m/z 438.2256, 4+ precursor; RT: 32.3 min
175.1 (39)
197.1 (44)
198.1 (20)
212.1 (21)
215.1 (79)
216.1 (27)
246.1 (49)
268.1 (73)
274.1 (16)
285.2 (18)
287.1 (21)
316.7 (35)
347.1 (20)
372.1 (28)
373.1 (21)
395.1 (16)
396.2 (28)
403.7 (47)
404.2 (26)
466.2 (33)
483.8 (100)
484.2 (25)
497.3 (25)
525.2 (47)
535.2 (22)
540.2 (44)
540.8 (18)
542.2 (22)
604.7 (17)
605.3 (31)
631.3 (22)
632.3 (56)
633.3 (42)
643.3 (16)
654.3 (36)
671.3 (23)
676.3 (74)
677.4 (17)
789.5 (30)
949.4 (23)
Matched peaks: 175.1 y1 +R, 466.2 y3 +QY, 347.1 y5 2+ +AR, 404.2 y6 2+ +L, 483.8 y7 2+ +C[Carbamidomethyl], 540.2 y8 2+ +L, 604.7 y9 2+ +E, 285.2 b2 +QR, 542.2 b4 +QE, 671.3 b5 +E, 949.4 y7-NH3, 268.1 b2-NH3, 396.2 b3-NH3, 654.3 b5-NH3, 643.3 b10 2+ or a5
Assignment: QRQEELC[Carbamidomethyl]LARQYR
Probability: 0.99
Molecular formula: C72H120N26O23S | Precursor error: -0.4 ppm | Share of listed intensity explained: 38% | Backbone bonds with an ion: 8 of 12 | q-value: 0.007 | Precursor neutral mass: 1748.873 Da | Stretches of unproven order: Q1-R2, Q3-E4, A9-R10, Q11-Y12

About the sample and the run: Digest: trypsin. The technique used to fragment the peptides was HCD. Expect fragment mass errors of up to 0.5 m/z.